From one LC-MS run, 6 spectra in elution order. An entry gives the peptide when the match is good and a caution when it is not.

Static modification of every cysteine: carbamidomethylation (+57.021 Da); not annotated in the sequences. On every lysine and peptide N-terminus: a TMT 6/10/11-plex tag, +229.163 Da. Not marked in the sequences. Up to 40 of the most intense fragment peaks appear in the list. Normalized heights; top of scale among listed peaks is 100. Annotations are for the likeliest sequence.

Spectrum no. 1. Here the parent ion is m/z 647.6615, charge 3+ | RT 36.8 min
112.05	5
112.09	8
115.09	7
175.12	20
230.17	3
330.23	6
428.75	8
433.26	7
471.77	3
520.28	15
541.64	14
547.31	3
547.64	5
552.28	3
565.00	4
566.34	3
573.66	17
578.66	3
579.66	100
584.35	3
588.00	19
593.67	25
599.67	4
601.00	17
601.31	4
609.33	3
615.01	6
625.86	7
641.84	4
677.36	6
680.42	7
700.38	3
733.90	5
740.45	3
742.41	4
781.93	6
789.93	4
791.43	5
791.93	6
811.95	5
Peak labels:
- y1 +R, 175.12
- y6, 740.45
- b5-64, 601.31
- b6-64, 700.38
- b9-98^2, 552.28
- a3, 433.26
- prec-98^3, 615.01
- Imm-R-17, 112.09
- intact tag, 230.17
Putative peptide: GSSM[Oxidation]GVRNS[Phospho]PQALRR
Conf.: 45%
Lower-ranked matches: GS[Phospho]SM[Oxidation]GVRNSPQALRR (prob. 10%); GSS[Phospho]M[Oxidation]GVRNSPQALRR (prob. 5%)

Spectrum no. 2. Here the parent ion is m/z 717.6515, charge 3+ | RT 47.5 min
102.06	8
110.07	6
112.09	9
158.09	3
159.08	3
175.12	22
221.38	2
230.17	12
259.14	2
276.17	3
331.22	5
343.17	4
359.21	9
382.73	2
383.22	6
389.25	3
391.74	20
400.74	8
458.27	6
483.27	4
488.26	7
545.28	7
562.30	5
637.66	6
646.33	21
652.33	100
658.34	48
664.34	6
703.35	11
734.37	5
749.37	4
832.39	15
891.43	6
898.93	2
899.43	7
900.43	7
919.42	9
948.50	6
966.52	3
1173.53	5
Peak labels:
- y1 +R, 175.12
- y2 +T, 276.17
- y3 +L, 389.25
- b1 +E, 359.21
- b2 +E, 488.26
- b3 +G, 545.28
- b4 +T, 646.33
- b5 +G, 703.35
- b6 +E, 832.39
- b7 +S, 919.42
- y1-17, 158.09
- y2-17, 259.14
- y4-98, 458.27
- y7-98^2, 391.74
- b11-98, 1173.53
- b14-98^2, 749.37
- a1, 331.22
- a7, 891.43
- Imm-E, 102.06
- Imm-R-17, 112.09
- intact tag, 230.17
Putative peptide: EEGTGESAGGS[Phospho]PARS[Phospho]LTR
Conf.: 98%
Mass error: +3.8 ppm; Cleavages seen: 10 of 17

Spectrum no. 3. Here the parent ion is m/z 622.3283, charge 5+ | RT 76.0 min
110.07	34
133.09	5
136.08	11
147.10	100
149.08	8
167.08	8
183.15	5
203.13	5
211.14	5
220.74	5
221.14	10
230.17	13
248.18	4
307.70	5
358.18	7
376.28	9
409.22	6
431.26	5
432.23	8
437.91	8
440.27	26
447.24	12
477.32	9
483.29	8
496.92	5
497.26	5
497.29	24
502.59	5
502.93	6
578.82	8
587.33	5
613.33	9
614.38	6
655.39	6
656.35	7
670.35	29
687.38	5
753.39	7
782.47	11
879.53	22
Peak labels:
- y1 +K, 376.28
- y2 +T, 477.32
- y3 +H, 614.38
- y3^2, 307.70
- y5 +PA, 782.47
- y6 +P, 879.53
- y6^2, 440.27
- y10^2, 687.38
- b6^2, 497.29
- b7^2 +Y, 578.82
- y6-18^2, 431.26
- y10-64^2, 655.39
- b8-98^2, 613.33
- b9-98^2, 670.35
- LP-28 internal, 183.15
- LP internal, 211.14
- PLM[Oxidation] internal, 358.18
- Imm-H, 110.07
- Imm-Y, 136.08
- intact tag, 230.17
Putative peptide: IREEVHYS[Phospho]NPSLPLM[Oxidation]HPPAHTK
Conf.: 90%
Mass error: +7.1 ppm; Cleavages seen: 8 of 21

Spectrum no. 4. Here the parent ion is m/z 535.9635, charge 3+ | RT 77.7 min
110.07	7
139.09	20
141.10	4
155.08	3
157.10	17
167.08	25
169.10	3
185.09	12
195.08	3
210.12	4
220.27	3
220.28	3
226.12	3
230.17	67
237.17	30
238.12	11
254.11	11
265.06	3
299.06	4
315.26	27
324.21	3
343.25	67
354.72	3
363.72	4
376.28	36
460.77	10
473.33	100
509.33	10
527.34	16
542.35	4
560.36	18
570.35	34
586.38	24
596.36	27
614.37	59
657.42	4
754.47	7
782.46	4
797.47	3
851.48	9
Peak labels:
- y1 +K, 376.28
- y2 +P, 473.33
- y2^2, 237.17
- y3 +S, 560.36
- y4 +P, 657.42
- b1 +L, 343.25
- b3 +PS, 527.34
- b4 +S, 614.37
- b6 +PA, 782.46
- y3-18, 542.35
- y5-98^2, 363.72
- y6-98, 797.47
- b3-18, 509.33
- b4-18, 596.36
- b7-98, 851.48
- a1, 315.26
- a4, 586.38
- a6, 754.47
- PA-28 internal, 141.10
- PS-28 internal, 157.10
- PS-18 internal, 167.08
- PA internal, 169.10
- PS internal, 185.09
- S[Phospho]P internal, 265.06
- intact tag, 230.17
Putative peptide: LPSSPAS[Phospho]PSPK
Conf.: 99%
Mass error: +6.6 ppm; Cleavages seen: 8 of 10

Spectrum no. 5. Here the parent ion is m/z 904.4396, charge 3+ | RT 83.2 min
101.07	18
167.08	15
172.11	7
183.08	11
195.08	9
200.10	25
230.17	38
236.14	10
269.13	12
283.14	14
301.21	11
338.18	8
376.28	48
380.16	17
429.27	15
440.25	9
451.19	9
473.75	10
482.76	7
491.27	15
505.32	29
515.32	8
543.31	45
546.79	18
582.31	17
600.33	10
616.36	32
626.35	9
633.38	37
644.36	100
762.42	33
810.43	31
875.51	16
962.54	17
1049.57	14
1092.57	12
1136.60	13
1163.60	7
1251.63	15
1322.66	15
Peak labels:
- y1 +K, 376.28
- y2 +E, 505.32
- y3 +Q, 633.38
- y4 +E, 762.42
- y5 +L, 875.51
- y6 +S, 962.54
- y7 +S, 1049.57
- y8 +S, 1136.60
- y9 +D, 1251.63
- y10 +A, 1322.66
- b1 +A, 301.21
- b2 +Q, 429.27
- b3 +N, 543.31
- b4 +T, 644.36
- b4-18, 626.35
- b6-98, 810.43
- b9-98, 1092.57
- b10-98, 1163.60
- a3, 515.32
- a4, 616.36
- QA-28 internal, 172.11
- QA internal, 200.10
- PGQ internal, 283.14
- Imm-Q, 101.07
- intact tag, 230.17
Putative peptide: AQNTPS[Phospho]PGQAQADSSSLEQEK
Conf.: 99%
Mass error: +4.3 ppm; Cleavages seen: 14 of 20

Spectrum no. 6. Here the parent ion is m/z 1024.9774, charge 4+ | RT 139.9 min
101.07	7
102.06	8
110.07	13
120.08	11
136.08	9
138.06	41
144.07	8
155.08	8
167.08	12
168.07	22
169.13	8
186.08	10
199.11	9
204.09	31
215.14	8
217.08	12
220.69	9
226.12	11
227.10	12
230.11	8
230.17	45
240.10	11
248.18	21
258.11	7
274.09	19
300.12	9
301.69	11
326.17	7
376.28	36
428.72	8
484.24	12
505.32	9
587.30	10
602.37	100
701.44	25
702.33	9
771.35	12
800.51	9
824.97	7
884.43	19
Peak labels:
- y1 +K, 376.28
- y2 +E, 505.32
- y3 +P, 602.37
- y3^2, 301.69
- y4 +V, 701.44
- y5 +V, 800.51
- b3 +NQD, 587.30
- b4 +D, 702.33
- b5-98, 771.35
- b6-98, 884.43
- VPE internal, 326.17
- Imm-Q, 101.07
- Imm-E, 102.06
- Imm-F, 120.08
- intact tag, 230.17
Putative peptide: NQDDS[Phospho]LTETDTLEITDQDM[Oxidation]FGDVSTSLVVPEK
Conf.: 75%

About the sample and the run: The specimen is from Mus musculus. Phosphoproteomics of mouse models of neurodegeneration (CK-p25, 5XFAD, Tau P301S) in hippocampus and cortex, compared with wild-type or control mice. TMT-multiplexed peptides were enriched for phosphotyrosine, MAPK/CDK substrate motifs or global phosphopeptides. Recorded for this sample: method: TMT labelled, phosphopeptide enrichment, LC-MS/MS. The digestion used trypsin. MS/MS fragmentation: HCD.